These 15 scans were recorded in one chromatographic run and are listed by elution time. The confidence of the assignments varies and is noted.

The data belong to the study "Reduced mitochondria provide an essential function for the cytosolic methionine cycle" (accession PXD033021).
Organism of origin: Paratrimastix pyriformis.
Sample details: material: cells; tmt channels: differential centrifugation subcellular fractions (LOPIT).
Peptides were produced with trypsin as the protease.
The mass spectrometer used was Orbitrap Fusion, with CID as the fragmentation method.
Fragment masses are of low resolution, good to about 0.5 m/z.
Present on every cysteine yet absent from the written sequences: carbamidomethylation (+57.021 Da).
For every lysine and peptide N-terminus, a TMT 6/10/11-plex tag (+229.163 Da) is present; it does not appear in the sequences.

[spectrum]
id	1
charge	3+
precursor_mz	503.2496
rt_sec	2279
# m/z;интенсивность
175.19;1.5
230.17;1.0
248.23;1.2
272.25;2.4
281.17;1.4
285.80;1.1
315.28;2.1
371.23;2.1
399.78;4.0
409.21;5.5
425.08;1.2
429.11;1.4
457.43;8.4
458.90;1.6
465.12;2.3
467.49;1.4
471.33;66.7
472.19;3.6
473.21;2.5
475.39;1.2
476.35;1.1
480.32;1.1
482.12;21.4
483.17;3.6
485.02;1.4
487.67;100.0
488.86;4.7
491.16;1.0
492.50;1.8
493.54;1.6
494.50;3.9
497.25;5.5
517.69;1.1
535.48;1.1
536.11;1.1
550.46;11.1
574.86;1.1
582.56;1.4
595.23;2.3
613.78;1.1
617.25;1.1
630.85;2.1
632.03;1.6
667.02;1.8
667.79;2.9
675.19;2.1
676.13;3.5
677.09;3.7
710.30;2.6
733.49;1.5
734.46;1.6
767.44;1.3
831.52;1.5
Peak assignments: b5²⁺ at 399.78, y3 at 409.21, b6²⁺ at 457.43, b8²⁺ at 550.46, y5 at 595.23, y6 at 710.30
Ranking:
#1 ERPADDADYAR, likely, 80%
Measured neutral mass: 1506.727 Da

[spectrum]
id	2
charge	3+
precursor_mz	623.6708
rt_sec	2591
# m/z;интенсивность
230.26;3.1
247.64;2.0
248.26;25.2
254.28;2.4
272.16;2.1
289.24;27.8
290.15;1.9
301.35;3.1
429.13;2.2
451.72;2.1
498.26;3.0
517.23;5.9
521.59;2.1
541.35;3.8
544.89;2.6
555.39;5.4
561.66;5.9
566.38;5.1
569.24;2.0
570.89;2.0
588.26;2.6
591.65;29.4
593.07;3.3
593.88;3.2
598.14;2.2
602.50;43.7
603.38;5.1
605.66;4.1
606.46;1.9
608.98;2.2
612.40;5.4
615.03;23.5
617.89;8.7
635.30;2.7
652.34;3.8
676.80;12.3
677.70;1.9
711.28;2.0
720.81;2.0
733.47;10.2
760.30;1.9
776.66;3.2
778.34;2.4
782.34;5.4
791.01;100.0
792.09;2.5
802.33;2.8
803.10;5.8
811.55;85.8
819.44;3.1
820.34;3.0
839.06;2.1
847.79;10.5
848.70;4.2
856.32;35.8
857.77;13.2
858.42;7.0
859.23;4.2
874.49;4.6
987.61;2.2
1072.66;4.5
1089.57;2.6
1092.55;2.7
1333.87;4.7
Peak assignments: no ion series assigned
Ranking: no peptide assigned
Measured neutral mass: 1867.991 Da

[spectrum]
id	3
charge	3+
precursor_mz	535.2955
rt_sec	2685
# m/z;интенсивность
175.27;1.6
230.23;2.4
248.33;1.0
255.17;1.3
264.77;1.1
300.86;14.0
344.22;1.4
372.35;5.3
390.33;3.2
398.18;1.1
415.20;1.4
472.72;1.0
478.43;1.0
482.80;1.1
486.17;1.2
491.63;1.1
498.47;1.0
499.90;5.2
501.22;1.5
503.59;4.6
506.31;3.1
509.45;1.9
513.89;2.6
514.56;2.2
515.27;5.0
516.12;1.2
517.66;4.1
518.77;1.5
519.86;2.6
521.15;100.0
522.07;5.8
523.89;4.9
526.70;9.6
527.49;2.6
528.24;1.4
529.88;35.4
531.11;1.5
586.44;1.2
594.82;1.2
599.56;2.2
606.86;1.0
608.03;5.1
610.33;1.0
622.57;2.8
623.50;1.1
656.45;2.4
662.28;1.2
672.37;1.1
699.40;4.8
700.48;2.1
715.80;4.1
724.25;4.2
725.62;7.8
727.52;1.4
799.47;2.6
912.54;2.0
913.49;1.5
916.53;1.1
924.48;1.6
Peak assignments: no ion series assigned
Ranking: unknown
Measured neutral mass: 1602.865 Da

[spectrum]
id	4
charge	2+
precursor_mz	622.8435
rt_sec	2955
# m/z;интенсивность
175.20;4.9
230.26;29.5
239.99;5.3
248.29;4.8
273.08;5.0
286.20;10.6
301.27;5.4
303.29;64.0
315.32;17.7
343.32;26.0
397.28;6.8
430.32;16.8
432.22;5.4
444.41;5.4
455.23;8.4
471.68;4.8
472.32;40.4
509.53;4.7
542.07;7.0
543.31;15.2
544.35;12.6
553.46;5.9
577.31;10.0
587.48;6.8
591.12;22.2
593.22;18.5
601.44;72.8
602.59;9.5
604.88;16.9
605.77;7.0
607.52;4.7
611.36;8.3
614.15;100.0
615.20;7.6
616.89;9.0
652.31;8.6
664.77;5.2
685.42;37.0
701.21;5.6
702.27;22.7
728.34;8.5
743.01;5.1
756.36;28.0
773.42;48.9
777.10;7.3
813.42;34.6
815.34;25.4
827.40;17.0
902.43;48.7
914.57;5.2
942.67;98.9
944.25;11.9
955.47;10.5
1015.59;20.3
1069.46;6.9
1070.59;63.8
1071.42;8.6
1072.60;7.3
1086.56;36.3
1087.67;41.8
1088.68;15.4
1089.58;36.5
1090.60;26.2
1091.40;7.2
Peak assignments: y1 at 175.20, y2-NH3 at 286.20, y2 at 303.29, a1 at 315.32, b1 at 343.32, y3 at 432.22, a2 at 444.41, b2 at 472.32, b3 at 543.31, p-H2O²⁺ at 614.15, b5 at 685.42, y6 at 702.27, y7-NH3 at 756.36, y7 at 773.42, b6 at 813.42, y8 at 902.43, a7 at 914.57, b7 at 942.67, b8 at 1070.59, b8 13C at 1071.42
Ranking:
#1 IEAAAQEQR, probable, 95%
Matched intensity: 53%; Species: Paratrimastix pyriformis; Measured neutral mass: 1243.672 Da; Order not shown by the fragments: none

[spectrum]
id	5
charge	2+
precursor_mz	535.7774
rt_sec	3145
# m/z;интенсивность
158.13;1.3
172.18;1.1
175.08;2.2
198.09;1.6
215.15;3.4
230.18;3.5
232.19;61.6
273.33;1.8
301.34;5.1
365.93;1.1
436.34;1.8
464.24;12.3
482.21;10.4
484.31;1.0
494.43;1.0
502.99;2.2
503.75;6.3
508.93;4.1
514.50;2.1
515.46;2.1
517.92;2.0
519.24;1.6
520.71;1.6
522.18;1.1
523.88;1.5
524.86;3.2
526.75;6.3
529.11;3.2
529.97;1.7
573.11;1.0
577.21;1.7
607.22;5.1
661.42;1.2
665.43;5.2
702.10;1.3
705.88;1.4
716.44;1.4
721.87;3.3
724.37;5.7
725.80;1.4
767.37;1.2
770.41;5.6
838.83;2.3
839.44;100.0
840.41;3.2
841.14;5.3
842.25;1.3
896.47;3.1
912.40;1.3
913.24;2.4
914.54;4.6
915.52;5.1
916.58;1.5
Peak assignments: y1 at 175.08, y2-NH3 at 215.15, y2 at 232.19, b1 at 301.34, b2 at 464.24, p-H2O²⁺ at 526.75, y5 at 607.22, b4 at 724.37, y6 at 770.41, b5 at 839.44, b5 13C at 840.41, b6 at 896.47
Ranking:
#1 AYPYDGR, likely, 70%
Measured neutral mass: 1069.540 Da

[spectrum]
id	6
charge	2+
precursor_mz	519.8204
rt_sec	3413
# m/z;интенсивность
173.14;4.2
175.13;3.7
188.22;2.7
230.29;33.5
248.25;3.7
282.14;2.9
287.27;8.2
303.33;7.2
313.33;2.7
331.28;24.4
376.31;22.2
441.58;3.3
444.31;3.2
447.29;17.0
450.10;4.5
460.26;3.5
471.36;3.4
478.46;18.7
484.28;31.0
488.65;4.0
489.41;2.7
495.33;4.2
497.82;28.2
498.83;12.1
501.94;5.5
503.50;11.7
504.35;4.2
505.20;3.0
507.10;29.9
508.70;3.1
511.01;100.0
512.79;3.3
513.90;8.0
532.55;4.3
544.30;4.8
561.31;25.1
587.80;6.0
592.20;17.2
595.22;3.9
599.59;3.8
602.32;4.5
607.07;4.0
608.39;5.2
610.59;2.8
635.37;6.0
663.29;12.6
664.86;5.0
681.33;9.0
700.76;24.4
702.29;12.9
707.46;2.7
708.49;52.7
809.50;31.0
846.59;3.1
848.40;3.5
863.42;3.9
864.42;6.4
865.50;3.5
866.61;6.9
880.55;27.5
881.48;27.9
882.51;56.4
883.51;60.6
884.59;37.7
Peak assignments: no ion series assigned
Ranking: no peptide assigned
Measured neutral mass: 1037.626 Da

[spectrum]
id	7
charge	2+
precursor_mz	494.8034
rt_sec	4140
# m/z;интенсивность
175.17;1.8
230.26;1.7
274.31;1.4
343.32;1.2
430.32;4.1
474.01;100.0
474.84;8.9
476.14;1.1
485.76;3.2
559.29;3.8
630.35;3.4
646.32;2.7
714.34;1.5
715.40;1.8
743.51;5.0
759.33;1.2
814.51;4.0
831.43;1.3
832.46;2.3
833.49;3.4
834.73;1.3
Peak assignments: y1 at 175.17, b1 at 343.32, p-H2O²⁺ at 485.76, b4 at 630.35, y6 at 646.32, b5 at 743.51, b6 at 814.51
Ranking:
#1 LSEALAR, likely, 70%
#2 LSLAEAR, unlikely, 10%
#3 LSEAIAR, unlikely, 5%
Measured neutral mass: 987.592 Da

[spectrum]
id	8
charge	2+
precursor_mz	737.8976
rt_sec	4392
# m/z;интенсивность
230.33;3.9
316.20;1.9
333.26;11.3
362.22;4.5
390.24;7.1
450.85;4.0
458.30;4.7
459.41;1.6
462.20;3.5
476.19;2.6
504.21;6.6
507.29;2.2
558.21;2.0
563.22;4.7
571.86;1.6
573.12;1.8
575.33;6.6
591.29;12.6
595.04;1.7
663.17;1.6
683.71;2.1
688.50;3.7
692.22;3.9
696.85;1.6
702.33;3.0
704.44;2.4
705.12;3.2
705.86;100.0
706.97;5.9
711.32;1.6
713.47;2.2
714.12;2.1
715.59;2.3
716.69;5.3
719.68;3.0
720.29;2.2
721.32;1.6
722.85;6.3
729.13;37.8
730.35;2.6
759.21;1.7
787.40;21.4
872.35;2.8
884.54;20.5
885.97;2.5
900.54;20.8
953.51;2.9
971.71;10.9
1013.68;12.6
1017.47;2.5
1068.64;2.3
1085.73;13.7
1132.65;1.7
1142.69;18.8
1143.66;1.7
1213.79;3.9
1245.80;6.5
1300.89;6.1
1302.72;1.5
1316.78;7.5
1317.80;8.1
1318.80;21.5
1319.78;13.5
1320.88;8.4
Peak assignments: no ion series assigned
Ranking: no peptide assigned
Measured neutral mass: 1473.781 Da

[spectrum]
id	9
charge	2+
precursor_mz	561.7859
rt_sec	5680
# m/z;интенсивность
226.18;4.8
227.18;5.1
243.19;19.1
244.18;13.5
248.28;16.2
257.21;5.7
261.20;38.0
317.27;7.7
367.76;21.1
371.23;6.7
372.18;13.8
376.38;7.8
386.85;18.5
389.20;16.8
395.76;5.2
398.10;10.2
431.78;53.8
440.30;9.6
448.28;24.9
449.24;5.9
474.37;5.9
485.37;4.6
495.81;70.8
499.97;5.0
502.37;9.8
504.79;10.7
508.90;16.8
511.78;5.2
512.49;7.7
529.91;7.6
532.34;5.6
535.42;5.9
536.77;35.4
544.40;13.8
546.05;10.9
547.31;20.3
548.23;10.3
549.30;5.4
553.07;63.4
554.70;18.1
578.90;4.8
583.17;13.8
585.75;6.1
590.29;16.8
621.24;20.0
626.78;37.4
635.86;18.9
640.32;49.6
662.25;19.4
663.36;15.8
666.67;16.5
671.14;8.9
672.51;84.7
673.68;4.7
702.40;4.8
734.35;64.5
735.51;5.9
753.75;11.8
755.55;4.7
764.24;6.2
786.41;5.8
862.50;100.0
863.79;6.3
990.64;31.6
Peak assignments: no ion series assigned
Ranking: unknown
Measured neutral mass: 1121.557 Da

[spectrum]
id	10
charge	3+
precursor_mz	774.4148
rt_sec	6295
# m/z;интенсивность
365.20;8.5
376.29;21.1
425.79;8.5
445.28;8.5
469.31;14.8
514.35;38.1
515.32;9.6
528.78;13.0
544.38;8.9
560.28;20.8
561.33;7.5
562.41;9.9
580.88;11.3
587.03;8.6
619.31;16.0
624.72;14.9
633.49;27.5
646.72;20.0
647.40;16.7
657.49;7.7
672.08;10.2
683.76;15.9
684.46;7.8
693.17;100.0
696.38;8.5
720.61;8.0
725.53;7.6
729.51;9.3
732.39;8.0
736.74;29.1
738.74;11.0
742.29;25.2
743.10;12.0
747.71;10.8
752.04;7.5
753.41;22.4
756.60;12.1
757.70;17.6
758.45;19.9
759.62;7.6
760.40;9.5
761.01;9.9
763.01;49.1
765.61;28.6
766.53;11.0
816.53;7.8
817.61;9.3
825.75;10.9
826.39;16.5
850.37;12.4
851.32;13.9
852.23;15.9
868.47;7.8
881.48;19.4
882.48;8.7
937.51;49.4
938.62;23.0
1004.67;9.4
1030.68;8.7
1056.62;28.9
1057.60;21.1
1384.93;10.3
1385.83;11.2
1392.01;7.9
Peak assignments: b4 at 514.35, b4 13C at 515.32, y9²⁺ at 528.78, b12-H2O²⁺ at 580.88, y5 at 619.31, b13²⁺ at 633.49, y13²⁺ at 693.17, b15-H2O²⁺ at 729.51, y6 at 732.39, y14²⁺ at 736.74, b15²⁺ at 738.74, y15-H2O²⁺ at 763.01, b8 at 850.37, b17²⁺ at 852.23, b9 at 937.51, b9 13C at 938.62, y9 at 1056.62, y9 13C at 1057.60
Ranking:
#1 GAGVPPAASPSGSPINIDSEIR, probable, 90%
Matched intensity: 45%; Species: Paratrimastix pyriformis; Measured neutral mass: 2320.223 Da; Order not shown by the fragments: G1-V4, P5-A8, P10-S13, P14-I15, D18-R22

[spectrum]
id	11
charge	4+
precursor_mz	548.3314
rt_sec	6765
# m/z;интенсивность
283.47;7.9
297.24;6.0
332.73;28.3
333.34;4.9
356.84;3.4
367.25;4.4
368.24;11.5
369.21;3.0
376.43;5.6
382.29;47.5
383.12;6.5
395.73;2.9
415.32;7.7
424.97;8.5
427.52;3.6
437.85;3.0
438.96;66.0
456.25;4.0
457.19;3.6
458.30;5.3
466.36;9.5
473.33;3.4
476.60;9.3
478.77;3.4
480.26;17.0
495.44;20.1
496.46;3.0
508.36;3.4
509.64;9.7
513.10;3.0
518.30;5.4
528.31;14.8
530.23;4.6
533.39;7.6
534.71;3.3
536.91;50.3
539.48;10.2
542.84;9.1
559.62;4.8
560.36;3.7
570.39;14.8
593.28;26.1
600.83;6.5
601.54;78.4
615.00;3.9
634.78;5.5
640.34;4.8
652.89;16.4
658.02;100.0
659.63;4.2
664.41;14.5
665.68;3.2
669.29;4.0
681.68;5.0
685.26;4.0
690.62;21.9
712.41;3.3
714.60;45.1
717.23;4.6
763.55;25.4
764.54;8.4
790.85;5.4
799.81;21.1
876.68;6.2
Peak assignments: no ion series assigned
Ranking: unidentified
Measured neutral mass: 2189.296 Da

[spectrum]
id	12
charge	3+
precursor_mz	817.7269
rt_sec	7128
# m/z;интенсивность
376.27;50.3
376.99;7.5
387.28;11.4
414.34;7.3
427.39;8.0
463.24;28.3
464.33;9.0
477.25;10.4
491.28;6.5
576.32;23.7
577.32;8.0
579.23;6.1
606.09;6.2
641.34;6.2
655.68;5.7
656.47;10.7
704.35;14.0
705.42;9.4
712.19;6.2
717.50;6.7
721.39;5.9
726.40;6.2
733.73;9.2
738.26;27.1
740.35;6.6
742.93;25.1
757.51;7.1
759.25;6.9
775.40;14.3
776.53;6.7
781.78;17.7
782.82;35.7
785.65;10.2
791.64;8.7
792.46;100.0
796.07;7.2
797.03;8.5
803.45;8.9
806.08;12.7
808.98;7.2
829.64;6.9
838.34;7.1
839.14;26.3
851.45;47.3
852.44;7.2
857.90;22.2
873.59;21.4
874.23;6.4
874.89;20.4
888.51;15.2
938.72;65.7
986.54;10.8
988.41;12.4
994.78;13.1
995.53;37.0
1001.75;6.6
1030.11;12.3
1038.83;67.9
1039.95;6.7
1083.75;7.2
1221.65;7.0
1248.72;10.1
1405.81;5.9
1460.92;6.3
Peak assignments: no ion series assigned
Ranking: no reliable match
Measured neutral mass: 2450.159 Da

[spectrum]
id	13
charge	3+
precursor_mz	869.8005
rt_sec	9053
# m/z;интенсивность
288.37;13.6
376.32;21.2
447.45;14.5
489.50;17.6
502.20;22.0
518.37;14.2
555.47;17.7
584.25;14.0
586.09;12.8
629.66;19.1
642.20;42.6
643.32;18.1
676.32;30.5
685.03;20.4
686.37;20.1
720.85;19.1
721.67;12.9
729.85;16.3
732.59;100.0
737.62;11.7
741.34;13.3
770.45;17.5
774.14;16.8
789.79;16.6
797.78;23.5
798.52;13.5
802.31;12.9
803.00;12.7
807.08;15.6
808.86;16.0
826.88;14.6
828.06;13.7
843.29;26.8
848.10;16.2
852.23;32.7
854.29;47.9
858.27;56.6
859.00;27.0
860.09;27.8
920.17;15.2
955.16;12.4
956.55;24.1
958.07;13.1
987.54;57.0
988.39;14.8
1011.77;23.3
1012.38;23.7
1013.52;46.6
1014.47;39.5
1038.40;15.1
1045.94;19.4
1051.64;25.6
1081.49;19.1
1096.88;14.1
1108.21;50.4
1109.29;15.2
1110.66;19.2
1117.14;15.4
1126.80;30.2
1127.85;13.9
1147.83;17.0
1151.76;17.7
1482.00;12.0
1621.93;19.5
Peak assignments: y2 at 288.37, y6 at 642.20, y6 13C at 643.32, b11²⁺ at 685.03, b12-H2O²⁺ at 732.59, y7 at 770.45, b14²⁺ at 826.88, y9 at 956.55, b18²⁺ at 1012.38, y10 at 1013.52, b19-H2O²⁺ at 1051.64, y11 at 1126.80, y11 13C at 1127.85, b21-H2O²⁺ at 1151.76, b12 at 1482.00
Ranking:
#1 LPDQLEALDGSILGGEQGPAELR, probable, 90%
Matched intensity: 29%; Species: Paratrimastix pyriformis; Measured neutral mass: 2606.380 Da; Order not shown by the fragments: L1-S11, G15-E16, P19-E21, L22-R23

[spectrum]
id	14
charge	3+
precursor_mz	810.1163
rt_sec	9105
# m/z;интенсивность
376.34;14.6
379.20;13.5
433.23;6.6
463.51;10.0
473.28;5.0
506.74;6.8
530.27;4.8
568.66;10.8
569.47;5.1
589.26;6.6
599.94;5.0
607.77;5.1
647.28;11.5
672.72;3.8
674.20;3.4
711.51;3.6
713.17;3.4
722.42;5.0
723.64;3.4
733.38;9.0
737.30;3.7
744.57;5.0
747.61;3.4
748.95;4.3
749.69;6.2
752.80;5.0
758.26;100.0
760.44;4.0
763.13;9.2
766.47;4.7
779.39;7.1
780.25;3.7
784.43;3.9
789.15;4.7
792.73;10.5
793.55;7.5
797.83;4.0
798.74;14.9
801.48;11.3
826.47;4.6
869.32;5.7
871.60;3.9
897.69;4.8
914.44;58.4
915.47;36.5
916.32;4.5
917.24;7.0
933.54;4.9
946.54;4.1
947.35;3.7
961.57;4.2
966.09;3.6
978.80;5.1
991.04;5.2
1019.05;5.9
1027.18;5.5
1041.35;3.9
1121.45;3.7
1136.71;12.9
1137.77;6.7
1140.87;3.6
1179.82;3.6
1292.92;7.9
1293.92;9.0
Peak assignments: y1 at 376.34, y2 at 463.51, y9²⁺ at 568.66, b10²⁺ at 647.28, y5 at 722.42, b4 at 744.57, y13²⁺ at 758.26, y6 at 779.39, y6 13C at 780.25, b5-NH3 at 784.43, b5 at 801.48, b6 at 914.44, b6 13C at 915.47, y9 at 1136.71, y9 13C at 1137.77, b9 at 1179.82, b10 at 1292.92
Ranking:
#1 QAWEGIPPALPIFGDGSSK, probable, 95%
Matched intensity: 54%; Species: Paratrimastix pyriformis; Measured neutral mass: 2427.327 Da; Order not shown by the fragments: Q1-E4, P7-A9, P11-F13, D15-S17

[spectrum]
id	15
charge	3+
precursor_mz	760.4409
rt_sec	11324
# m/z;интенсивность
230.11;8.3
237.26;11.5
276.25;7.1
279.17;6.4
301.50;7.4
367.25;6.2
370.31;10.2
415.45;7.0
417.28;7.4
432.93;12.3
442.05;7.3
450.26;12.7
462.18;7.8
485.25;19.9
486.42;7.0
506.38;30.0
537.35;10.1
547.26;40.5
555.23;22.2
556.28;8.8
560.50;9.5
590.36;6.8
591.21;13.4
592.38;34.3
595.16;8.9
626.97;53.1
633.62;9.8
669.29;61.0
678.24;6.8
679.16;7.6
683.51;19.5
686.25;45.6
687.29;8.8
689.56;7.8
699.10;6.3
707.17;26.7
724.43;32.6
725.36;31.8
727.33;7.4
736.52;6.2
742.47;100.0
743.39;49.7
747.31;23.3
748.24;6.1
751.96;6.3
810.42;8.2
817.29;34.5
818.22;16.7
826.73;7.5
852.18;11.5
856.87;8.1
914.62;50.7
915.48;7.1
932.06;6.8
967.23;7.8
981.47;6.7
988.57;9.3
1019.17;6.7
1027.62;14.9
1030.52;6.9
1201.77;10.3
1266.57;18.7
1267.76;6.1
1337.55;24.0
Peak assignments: y3 at 417.28, b7²⁺ at 506.38, b3-H2O at 537.35, b3 at 555.23, b3 13C at 556.28, b9²⁺ at 626.97, b10²⁺ at 683.51, y7 at 817.29, y7 13C at 818.22, y8 at 914.62, y8 13C at 915.48, b15²⁺ at 932.06, b16²⁺ at 988.57, y9 at 1027.62
Ranking:
#1 LPDLTLEQLLPALSELER, probable, 90%
Matched intensity: 26%; Species: Paratrimastix pyriformis; Measured neutral mass: 2278.301 Da; Order not shown by the fragments: L1-D3, L4-E7, Q8-L9, A12-E15, E17-R18